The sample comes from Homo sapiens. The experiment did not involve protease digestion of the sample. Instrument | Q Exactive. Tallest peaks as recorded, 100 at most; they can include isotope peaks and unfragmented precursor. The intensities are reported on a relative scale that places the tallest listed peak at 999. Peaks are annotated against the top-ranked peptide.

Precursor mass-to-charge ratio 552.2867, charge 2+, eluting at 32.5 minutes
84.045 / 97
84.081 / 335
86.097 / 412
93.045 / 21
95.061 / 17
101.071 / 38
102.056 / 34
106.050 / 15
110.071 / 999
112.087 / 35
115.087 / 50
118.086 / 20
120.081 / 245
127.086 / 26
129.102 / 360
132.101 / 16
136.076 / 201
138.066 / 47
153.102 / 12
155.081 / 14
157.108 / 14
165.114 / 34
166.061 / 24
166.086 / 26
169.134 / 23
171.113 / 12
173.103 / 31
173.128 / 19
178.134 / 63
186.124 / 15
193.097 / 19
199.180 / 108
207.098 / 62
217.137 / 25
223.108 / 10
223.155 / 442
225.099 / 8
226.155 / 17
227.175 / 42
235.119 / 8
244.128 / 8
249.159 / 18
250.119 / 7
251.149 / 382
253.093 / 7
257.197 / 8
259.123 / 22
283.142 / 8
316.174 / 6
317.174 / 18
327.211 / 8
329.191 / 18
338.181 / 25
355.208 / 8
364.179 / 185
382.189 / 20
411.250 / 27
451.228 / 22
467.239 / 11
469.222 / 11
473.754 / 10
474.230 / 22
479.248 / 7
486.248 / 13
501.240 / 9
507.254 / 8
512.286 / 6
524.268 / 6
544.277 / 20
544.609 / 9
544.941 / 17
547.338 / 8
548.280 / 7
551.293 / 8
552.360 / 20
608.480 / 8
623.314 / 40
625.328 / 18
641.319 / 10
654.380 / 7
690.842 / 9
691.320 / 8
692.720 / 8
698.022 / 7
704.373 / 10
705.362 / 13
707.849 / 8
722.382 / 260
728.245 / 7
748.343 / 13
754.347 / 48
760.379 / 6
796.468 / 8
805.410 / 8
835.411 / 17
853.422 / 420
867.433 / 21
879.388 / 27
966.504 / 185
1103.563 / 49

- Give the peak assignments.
  * 86.097 = imm(L/I)
* 110.071 = imm(H)
* 112.087 = imm(R-NH3)
* 118.086 = y(1)+
* 136.076 = imm(Y)
* 223.155 = a(2)+
* 251.149 = b(2)+
* 355.208 = PTR internal
* 364.179 = b(3)-H2O+
* 382.189 = b(3)+
* 486.248 = MPTR internal
* 507.254 = y(4)-NH3+
* 625.328 = y(5)+
* 704.373 = y(6)-H2O+
* 722.382 = y(6)+
* 835.411 = y(7)-H2O+
* 853.422 = y(7)+
* 966.504 = y(8)+
* 1103.563 = precursor+

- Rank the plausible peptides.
  HLMPTRYSV (99%)

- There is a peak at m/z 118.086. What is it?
  For m/z 118.086, the assignment is y(1)+: the last residue (V), charge 1+.

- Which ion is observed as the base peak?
  The ion imm(H) gives the peak at m/z 110.071; it corresponds to the immonium ion of histidine.

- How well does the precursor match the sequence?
  Compared with the calculated m/z (552.2870), the error amounts to -0.5 ppm.

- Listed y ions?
  y1, y5, y6, y7 and y8.